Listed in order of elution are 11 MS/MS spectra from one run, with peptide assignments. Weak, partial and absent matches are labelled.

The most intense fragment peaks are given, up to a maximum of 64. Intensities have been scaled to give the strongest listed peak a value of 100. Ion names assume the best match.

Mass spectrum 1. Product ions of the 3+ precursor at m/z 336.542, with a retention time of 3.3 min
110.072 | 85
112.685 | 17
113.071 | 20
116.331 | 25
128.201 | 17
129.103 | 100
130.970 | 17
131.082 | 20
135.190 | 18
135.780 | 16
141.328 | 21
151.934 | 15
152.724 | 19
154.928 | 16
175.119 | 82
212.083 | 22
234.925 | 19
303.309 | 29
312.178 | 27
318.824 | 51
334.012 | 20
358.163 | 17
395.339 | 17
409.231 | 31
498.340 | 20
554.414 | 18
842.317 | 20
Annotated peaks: 129.103 b2^2, 110.072 immonium H, 175.119 y1, 409.231 y3, 312.178 y2
Sequence: KKLMPPHR isolated at M+1, probability 0.65 or another sequence or form, probability 0.35

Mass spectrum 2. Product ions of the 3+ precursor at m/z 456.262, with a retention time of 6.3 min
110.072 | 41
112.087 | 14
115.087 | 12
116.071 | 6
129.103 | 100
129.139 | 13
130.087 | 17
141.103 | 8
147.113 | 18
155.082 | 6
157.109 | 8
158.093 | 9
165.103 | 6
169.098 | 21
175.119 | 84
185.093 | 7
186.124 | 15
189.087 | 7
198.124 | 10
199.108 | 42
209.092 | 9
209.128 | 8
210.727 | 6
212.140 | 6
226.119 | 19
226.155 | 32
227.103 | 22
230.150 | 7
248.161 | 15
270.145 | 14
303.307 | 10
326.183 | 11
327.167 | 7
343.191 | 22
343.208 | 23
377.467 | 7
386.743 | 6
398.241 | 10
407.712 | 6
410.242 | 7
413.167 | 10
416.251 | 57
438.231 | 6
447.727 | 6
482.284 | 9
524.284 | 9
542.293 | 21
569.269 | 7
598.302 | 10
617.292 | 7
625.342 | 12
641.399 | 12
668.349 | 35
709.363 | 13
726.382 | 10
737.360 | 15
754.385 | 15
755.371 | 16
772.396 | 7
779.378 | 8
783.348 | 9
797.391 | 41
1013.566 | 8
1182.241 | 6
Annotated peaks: 129.103 y1-H2O, 416.251 y4, 226.155 b2, 542.293 b5, 169.098 b3-NH3^2, 147.113 y1, 130.087 y1-NH3, 248.161 y2, 270.145 internal-PAT, 641.399 y6, 398.241 y4-H2O, 726.382 b7, 524.284 b5-H2O, 1013.566 y10, 209.128 b2-NH3, 327.167 internal-PQT, 410.242 internal-PSPK, 230.150 y2-H2O, 438.231 b4-NH3, 116.071 y2-NH3^2
Sequence: KPQTSPSPKPATK, probability 0.99
Modifications: none
Explained intensity: 37%
Organism: Mus musculus

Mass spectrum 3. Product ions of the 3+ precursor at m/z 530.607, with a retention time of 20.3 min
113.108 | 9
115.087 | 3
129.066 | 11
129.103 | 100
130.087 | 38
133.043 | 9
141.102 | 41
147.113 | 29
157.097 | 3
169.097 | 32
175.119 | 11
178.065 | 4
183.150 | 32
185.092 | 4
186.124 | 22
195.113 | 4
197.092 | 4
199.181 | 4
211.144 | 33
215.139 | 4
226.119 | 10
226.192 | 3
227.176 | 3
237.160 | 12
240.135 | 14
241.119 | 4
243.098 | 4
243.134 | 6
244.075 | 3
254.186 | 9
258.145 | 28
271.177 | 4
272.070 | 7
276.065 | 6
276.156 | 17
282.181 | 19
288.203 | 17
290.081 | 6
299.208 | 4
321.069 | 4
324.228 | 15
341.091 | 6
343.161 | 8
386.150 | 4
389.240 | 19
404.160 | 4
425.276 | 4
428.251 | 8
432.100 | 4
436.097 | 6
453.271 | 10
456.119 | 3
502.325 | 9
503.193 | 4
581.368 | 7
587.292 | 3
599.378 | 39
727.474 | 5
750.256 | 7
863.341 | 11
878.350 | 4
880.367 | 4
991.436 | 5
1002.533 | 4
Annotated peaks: 129.103 y1-H2O, 141.102 b2-H2O^2, 599.378 y5, 130.087 y1-NH3, 147.113 y1, 258.145 y2-H2O, 389.240 y3, 282.181 b2-NH3, 276.156 y2, 324.228 internal-PLL, 863.341 b6, 453.271 internal-PLLE, 502.325 y4, 133.043 immonium C(cam), 428.251 b3, 581.368 y5-H2O, 436.097 internal-C(+57.02)C(+57.02)D, 727.474 y6, 991.436 b7, 299.208 b2, 1002.533 y8, 404.160 internal-C(+57.02)DK
Sequence: LK(+57.02)EC(+57.02)C(+57.02)DKPLLEK, probability 0.40 or (+57.02)-LKEC(+57.02)C(+57.02)DKPLLEK, probability 0.30 or another sequence or form, probability 0.30

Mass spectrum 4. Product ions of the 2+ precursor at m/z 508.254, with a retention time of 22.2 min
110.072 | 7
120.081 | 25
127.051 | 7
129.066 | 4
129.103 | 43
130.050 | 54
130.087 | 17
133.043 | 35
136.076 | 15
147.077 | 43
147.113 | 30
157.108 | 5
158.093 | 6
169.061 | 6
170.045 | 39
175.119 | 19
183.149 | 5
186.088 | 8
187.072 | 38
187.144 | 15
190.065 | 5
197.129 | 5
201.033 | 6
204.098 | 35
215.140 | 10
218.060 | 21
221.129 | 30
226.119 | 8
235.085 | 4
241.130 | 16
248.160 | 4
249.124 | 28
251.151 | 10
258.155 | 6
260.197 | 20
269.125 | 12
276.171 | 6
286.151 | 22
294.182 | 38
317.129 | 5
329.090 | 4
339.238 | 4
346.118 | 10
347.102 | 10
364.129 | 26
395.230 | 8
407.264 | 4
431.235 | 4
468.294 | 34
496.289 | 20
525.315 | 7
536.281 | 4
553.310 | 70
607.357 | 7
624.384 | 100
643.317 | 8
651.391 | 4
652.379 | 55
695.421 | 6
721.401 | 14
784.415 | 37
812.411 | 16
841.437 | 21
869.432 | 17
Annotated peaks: 624.384 a6, 553.310 b5, 652.379 b6, 130.050 y1-NH3, 147.077 y1, 187.072 y2-NH3, 784.415 a7, 204.098 y2, 133.043 immonium C(cam), 468.294 a4, 364.129 y3, 286.151 b2, 841.437 a8, 496.289 b4, 869.432 b8, 812.411 b7, 269.125 b2-NH3, 346.118 y3-H2O, 347.102 y3-NH3, 186.088 y2-H2O, 525.315 a5, 258.155 a2, 317.129 internal-GVC(+57.02), 129.066 y1-H2O, 536.281 b5-NH3
Sequence: REPIGVC(+57.02)GQ, probability 0.99
Modifications: carbamidomethylation on C7
Explained intensity: 57%

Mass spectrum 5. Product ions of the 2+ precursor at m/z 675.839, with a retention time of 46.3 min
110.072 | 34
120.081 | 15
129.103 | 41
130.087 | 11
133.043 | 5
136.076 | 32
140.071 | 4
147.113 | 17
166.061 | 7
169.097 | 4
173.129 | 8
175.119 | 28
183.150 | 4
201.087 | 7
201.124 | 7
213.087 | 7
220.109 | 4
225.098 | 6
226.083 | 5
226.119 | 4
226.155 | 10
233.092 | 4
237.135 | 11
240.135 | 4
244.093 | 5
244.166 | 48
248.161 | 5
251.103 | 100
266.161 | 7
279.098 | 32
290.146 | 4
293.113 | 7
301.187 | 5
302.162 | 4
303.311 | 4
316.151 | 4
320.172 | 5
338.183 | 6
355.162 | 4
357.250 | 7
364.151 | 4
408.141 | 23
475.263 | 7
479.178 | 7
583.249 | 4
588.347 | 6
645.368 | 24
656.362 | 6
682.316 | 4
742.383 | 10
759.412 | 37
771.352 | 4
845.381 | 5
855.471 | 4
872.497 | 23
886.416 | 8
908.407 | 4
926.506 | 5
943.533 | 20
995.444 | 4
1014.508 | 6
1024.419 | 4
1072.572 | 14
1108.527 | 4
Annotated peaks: 251.103 a2, 759.412 y6, 279.098 b2, 136.076 immonium Y, 175.119 y1, 645.368 y5, 872.497 y7, 408.141 b3, 943.533 y8, 1072.572 y9, 742.383 y6-NH3, 293.113 internal-YE, 479.178 b4, 475.263 y3, 201.087 internal-EA, 588.347 y4, 926.506 y8-NH3, 364.151 internal-YEA, 855.471 y7-NH3, 290.146 y2
Sequence: DYEALNGLK(+57.02)DR, probability 0.75 or another sequence or form, probability 0.25

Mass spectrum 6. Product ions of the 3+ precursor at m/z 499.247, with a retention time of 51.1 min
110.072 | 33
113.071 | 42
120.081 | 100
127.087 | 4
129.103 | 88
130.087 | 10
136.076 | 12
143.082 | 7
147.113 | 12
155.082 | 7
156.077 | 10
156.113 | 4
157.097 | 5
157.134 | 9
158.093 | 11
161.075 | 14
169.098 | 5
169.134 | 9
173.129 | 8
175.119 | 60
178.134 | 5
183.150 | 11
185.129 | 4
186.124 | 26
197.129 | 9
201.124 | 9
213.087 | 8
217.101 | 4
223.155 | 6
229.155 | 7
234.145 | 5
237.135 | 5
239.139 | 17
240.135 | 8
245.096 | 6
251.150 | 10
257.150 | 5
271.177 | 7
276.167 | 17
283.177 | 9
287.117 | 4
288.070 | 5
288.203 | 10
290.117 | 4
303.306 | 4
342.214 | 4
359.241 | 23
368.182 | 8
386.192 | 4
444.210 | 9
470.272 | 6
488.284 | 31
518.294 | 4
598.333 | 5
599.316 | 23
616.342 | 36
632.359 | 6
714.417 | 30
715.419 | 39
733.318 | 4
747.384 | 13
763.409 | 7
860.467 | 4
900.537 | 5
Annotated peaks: 120.081 immonium F, 175.119 y1, 616.342 y5, 488.284 y4, 599.316 y5-NH3, 359.241 y3, 161.075 a1, 158.093 y1-NH3, 288.203 y2, 444.210 internal-KEDA, 763.409 y6, 271.177 y2-NH3, 470.272 y4-H2O, 598.333 y5-H2O, 290.117 b2, 342.214 y3-NH3, 733.318 b6
Sequence: (+57.02)-MTKEDAFQEAIR, probability 0.55 or MTK(+57.02)EDAFQEAIR, probability 0.15 or another sequence or form, probability 0.30

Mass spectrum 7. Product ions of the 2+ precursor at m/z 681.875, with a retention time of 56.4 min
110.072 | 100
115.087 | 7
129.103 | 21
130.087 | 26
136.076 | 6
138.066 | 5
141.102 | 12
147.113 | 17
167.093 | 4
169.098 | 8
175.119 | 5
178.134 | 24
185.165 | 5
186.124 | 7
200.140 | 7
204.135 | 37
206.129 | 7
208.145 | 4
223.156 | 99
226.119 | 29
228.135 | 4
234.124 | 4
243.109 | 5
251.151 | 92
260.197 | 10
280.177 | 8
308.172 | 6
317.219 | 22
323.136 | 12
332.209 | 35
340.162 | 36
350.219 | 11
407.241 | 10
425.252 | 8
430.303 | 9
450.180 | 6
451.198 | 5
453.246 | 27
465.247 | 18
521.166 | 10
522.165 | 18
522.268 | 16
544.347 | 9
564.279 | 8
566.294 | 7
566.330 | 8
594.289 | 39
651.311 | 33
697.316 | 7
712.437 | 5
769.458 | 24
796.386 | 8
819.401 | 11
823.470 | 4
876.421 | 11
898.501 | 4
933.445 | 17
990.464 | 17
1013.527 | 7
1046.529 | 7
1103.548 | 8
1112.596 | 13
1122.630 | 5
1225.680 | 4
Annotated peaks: nothing assigned
Sequence: unknown

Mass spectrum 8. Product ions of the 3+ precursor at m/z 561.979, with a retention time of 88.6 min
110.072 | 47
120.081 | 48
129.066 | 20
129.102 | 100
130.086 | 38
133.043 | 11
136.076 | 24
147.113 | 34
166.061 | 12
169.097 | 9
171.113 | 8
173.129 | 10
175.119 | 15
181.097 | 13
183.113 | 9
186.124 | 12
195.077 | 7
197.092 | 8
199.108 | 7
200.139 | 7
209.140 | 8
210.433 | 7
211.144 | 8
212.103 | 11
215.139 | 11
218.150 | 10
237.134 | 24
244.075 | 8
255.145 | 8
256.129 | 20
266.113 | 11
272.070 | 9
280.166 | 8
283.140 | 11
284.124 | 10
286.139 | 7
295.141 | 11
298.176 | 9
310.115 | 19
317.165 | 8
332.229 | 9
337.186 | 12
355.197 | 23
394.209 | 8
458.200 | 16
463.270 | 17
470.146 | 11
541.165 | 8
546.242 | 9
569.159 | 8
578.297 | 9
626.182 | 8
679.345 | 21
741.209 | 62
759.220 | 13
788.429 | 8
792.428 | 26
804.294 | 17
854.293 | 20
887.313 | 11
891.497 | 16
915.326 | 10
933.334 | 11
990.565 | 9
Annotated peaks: 129.102 y1-H2O, 130.086 y1-NH3, 147.113 y1, 792.428 y7, 679.345 y6, 463.270 y4, 891.497 y8, 186.124 a2, 283.140 b3-H2O, 295.141 internal-NPT(-18.01), 284.124 b3-NH3, 578.297 y5, 990.565 y9, 332.229 y3, 197.092 b2-NH3, 317.165 internal-MGK, 394.209 internal-VNPT(-18.01), 280.166 internal-PT(-18.01)V
Sequence: VNSVNPT(-18.01)VVLTDMGKK, probability 0.45 or VNS(-18.01)VNPTVVLTDMGKK, probability 0.40 or another sequence or form, probability 0.15
Organism: Mus musculus

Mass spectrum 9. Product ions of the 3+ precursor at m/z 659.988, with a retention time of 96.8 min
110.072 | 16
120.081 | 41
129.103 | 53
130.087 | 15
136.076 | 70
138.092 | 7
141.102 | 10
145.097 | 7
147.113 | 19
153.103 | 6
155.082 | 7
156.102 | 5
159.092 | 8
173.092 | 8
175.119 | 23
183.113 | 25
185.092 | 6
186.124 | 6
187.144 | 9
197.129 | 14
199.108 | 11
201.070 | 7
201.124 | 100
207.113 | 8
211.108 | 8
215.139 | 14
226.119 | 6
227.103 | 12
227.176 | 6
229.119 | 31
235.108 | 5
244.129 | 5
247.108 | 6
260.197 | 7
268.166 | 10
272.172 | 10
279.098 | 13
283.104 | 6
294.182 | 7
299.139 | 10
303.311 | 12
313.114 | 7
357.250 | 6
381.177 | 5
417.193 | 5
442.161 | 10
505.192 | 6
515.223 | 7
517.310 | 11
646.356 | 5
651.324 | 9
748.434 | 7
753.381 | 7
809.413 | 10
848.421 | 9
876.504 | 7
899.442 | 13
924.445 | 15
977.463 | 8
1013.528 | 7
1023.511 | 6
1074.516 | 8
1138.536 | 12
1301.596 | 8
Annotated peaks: 201.124 a2, 136.076 immonium Y, 129.103 y1-H2O, 229.119 b2, 147.113 y1, 924.445 y7, 130.087 y1-NH3, 1138.536 y9, 517.310 y4, 442.161 internal-YYD, 809.413 y6, 211.108 b2-H2O, 1301.596 y10, 1023.511 y8, 646.356 y5
Sequence: DLLTAYYDVDYEK(+57.02)NAK, probability 0.70 or another sequence or form, probability 0.30

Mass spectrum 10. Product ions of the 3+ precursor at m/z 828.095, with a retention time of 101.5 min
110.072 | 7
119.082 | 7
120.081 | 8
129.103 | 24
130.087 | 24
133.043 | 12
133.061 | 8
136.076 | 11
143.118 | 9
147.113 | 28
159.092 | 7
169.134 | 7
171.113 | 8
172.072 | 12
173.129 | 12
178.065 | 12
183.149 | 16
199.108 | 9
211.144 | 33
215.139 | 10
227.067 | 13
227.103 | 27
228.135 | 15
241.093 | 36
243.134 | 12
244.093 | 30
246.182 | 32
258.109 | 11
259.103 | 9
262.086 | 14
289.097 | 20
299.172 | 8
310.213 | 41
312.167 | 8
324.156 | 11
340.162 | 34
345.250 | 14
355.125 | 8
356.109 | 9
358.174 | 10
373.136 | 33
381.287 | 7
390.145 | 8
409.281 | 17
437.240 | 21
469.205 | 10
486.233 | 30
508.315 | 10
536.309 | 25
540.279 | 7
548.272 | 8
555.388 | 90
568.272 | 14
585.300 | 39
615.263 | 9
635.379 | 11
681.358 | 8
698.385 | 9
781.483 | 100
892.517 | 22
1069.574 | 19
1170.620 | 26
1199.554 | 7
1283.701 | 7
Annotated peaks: 781.483 y7, 555.388 y5, 310.213 internal-PLV, 585.300 b6, 241.093 b3-H2O, 340.162 b4-H2O, 211.144 internal-PL, 373.136 internal-EDQ, 246.182 y2, 244.093 internal-DQ, 486.233 b5, 147.113 y1, 227.103 internal-PE, 1170.620 y10, 536.309 internal-PEPLV, 129.103 y1-H2O, 130.087 y1-NH3, 892.517 y8-NH3, 437.240 internal-PEPL, 289.097 internal-C(+57.02)Q, 1069.574 y9, 409.281 internal-PLVV, 183.149 internal-PL-CO, 228.135 internal-VQ, 345.250 y3, 262.086 internal-TC(+57.02), 568.272 b6-NH3, 243.134 internal-LE, 172.072 b2, 133.043 immonium C(cam), 173.129 y3^2, 324.156 internal-PEP, 635.379 internal-PEPLVV, 258.109 internal-QE, 215.139 internal-LT, 358.174 b4, 469.205 b5-NH3, 199.108 internal-PE-CO, 259.103 b3, 698.385 b7, 681.358 b7-NH3, 390.145 internal-TC(+57.02)Q, 355.125 internal-EDQ-H2O, 1199.554 b11, 1283.701 y11
Sequence: (+57.02)-GGSVQVLEDQELTC(+57.02)QPEPLVVK, probability 0.70 or another sequence or form, probability 0.30

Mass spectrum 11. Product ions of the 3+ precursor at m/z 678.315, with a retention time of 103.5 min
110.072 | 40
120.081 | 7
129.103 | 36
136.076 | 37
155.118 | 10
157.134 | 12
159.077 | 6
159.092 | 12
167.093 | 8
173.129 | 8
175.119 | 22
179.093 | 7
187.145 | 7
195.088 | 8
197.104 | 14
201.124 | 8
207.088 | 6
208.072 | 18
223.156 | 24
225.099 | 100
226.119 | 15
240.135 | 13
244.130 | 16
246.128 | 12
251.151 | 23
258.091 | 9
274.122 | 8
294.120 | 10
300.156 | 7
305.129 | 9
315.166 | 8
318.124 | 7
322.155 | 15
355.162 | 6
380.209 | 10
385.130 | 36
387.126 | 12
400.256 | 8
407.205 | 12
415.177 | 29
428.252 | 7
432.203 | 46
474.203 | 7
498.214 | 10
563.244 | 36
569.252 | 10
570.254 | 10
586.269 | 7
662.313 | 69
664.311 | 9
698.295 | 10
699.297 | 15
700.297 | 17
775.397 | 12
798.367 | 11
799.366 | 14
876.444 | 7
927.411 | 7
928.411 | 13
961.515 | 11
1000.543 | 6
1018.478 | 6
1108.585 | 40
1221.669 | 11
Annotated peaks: 662.313 y5, 432.203 y3, 136.076 immonium Y, 563.244 y4, 415.177 y3-NH3, 175.119 y1, 322.155 a2, 775.397 y6, 159.092 immonium W, 664.311 b5, 315.166 internal-TVN, 318.124 y2-NH3, 876.444 y7
Sequence: WYTVNSAYGDTIVMPC(+57.02)R, probability 0.90
Modifications: carbamidomethylation on C16
Explained intensity: 30%
Organism: Mus musculus

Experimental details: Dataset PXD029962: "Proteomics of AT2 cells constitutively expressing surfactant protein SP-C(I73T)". Sampled organism(s): Mus musculus. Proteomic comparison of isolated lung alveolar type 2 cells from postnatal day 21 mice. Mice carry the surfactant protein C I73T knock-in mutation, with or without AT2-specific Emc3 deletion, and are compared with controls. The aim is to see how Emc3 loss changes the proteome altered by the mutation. AT2 cells isolated, proteins extracted by MPLEx, reduced, alkylated, trypsin digested, C18 desalted; nanoLC (70 cm C18) on Q Exactive HF-X, data-dependent HCD, label-free. Sample conditions: strain: C57BL/6J; material: isolated lung alveolar type 2 cells; genotype: Sftpc I73T knock-in with Emc3 deletion in AT2 cells (I73T/CreERT;Emc3 flox/flox). Proteolytic enzyme: trypsin. Fragmentation was carried out by HCD.